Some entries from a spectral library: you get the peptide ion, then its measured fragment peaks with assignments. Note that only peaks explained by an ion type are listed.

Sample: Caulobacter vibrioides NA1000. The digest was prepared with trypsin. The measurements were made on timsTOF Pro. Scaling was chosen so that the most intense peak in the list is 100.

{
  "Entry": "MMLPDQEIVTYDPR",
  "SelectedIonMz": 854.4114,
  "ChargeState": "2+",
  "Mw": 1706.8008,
  "data": [[235.095, 21, "a2"], [255.144, 10, "y2-NH3"], [263.089, 19, "b2"], [272.172, 100, "y2"], [341.147, 15, "internal-PDQ"], [371.194, 8, "internal-QEI"], [376.166, 8, "b3"], [387.196, 9, "y3"], [470.186, 36, "internal-PDQE"], [583.273, 39, "internal-PDQEI"], [651.307, 49, "y5"], [666.826, 73, "y11++"], [682.335, 31, "internal-PDQEIV"], [750.377, 52, "y6"], [845.347, 6, "b7"], [863.465, 14, "y7"], [992.512, 6, "y8"], [1103.545, 7, "y9-NH3"], [1332.639, 46, "y11"], [1445.719, 41, "y12"]]
}
Probability: 99%

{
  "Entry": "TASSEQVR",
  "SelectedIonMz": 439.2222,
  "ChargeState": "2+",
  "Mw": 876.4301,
  "data": [[257.159, 2, "y2-NH3"], [258.107, 3, "internal-EQ"], [309.659, 3, "y5++"], [402.244, 4, "y3"], [432.169, 4, "internal-SSEQ"], [444.210, 2, "internal-SEQV"], [513.274, 5, "y4-H2O"], [514.260, 3, "y4-NH3"], [531.284, 27, "y4"], [600.307, 8, "y5-H2O"], [618.319, 47, "y5"], [687.342, 5, "y6-H2O"], [705.353, 100, "y6"], [776.387, 32, "y7"]]
}
Probability: 99%

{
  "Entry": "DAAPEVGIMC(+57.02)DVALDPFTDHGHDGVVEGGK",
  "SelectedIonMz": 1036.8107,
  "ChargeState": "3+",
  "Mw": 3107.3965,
  "data": [[227.103, 2, "internal-PE"], [326.170, 4, "internal-PEV"], [484.207, 5, "b5"], [489.269, 1, "y5"], [496.276, 4, "internal-PEVGI"], [546.263, 1, "y11++"], [555.282, 3, "a6"], [583.271, 11, "b6"], [640.296, 3, "b7"], [645.360, 2, "y7"], [753.377, 7, "b8"], [974.782, 3, "y28+++"], [1030.804, 1, "parent-H2O+++"], [1551.713, 5, "y15"], [1666.747, 2, "y16"], [1850.871, 5, "y18"], [2064.963, 5, "y20"], [2206.968, 1, "y21-H2O"], [2224.991, 9, "y21"], [2356.041, 20, "y22"], [2469.123, 4, "y23"], [2526.140, 21, "y24"], [2625.216, 6, "y25"], [2754.246, 4, "y26"], [2833.276, 3, "y27-H2O"], [2851.310, 100, "y27"], [3108.407, 58, "parent"]]
}
Probability: 99%